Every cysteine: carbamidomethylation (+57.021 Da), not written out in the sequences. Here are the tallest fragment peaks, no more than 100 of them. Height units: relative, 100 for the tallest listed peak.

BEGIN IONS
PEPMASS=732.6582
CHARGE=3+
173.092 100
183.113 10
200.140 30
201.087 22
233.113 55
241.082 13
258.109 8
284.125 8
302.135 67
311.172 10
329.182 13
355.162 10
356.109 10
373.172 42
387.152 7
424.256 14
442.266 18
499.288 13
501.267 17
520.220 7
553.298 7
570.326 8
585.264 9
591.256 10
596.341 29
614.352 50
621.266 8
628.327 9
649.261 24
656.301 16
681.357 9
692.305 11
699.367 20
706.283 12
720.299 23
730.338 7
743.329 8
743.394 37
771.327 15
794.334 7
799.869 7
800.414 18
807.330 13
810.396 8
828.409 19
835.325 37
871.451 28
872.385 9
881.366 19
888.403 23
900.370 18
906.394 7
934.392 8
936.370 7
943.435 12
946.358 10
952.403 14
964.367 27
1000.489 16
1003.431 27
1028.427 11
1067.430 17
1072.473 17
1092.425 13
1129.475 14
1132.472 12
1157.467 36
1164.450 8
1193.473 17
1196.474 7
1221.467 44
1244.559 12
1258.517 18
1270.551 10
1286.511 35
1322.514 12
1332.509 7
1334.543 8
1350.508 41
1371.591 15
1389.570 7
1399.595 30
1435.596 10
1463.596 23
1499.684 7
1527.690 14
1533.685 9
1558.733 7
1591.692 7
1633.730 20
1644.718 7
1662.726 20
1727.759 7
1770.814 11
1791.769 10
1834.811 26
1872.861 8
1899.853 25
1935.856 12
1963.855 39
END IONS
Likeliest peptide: TAEAKIEGAEEDASRM(ox)EEVD, probability 0.99
Modified residues: oxidation on M16 | Formula: C87H142N24O40S | Precursor mass error: -0.4 ppm | Share of listed intensity explained: 46% | Bonds covered: 16 of 19 | From protein: Heat shock protein 90 (hsp-90, Q18688)
Labelled peaks: 173.092 = b2 | 233.113 = y2 | 258.109 = internal EGA | 284.125 = b3-18 | 302.135 = b3 | 311.172 = internal EAK-18 | 329.182 = internal EAK | 355.162 = b4-18 | 373.172 = b4 | 387.152 = internal EGAE | 442.266 = internal EAKI | 501.267 = b5 | 520.220 = internal SRM(ox)E | 596.341 = b6-18 | 614.352 = b6 | 730.338 = y6-64 | 743.394 = b7 | 794.334 = y6 | 800.414 = b8 | 871.451 = b9 | 881.366 = y7 | 888.403 = y8-64 | 934.392 = y8-18 | 952.403 = y8 | 1000.489 = b10 | 1003.431 = y18-18^2+ | 1067.430 = y9 | 1132.472 = y10-64 | 1196.474 = y10 | 1244.559 = b12 | 1389.570 = y13-64 | 1558.733 = b15 | 1770.814 = b17-64 | 1834.811 = b17 | 1899.853 = b18-64 | 1935.856 = a18 | 1963.855 = b18

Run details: Organism(s): Caenorhabditis elegans. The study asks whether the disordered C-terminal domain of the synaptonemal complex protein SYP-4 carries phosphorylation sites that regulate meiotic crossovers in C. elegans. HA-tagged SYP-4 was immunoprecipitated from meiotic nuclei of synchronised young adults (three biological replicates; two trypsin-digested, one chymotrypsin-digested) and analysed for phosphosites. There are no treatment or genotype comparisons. The protease here was chymotrypsin.